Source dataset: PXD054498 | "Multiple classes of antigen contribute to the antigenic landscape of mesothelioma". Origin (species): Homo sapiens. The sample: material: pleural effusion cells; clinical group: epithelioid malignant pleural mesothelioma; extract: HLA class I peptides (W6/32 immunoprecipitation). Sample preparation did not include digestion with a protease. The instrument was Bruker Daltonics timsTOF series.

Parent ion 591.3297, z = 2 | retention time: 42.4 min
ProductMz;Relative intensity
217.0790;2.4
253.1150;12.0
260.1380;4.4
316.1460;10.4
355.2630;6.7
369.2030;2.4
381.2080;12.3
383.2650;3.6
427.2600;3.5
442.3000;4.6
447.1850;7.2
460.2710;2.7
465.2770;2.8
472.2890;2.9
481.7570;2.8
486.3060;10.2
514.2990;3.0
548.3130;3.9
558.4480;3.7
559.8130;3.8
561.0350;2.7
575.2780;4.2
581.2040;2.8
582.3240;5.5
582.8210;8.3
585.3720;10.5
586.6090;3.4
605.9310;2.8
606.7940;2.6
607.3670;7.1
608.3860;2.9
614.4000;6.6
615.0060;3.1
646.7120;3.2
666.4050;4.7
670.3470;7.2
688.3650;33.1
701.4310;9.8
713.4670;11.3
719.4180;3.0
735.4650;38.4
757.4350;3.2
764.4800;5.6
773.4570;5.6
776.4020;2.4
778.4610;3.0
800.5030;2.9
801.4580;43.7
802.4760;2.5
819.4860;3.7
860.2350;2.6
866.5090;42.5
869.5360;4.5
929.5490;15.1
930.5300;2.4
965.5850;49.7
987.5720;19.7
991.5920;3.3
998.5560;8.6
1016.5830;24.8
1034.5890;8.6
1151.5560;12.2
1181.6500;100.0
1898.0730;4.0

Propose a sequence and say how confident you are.
1. SEVMKLLKSF: almost certain

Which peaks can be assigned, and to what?
y2 = 253.1150, y3 = 381.2080, y5 = 607.3670, y6 = 735.4650, y7 = 866.5090, y8 = 965.5850, b2 = 217.0790, b3 = 316.1460, b4 = 447.1850, b5 = 575.2780, b6 = 688.3650, b7 = 801.4580, b8 = 929.5490, b8++ = 465.2770, b9 = 1016.5830, b6-H2O = 670.3470, b9-H2O = 998.5560, a7 = 773.4570, prec-H2O++ = 582.3240, prec-NH3++ = 582.8210, prec = 1181.6500, internal MK = 260.1380, internal KLL = 355.2630, internal LLKS = 442.3000, internal VMKL = 472.2890, internal MKLL = 486.3060

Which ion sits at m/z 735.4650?
You are looking at y6 at m/z 735.4650, which corresponds to the last 6 residues (KLLKSF), charge 1+.

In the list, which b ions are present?
b2, b3, b4, b5, b6, b7, b8 and b9.

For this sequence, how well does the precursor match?
The error is -6.5 ppm relative to the theoretical m/z of 591.3336.

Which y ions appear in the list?
y2, y3, y5, y6, y7 and y8.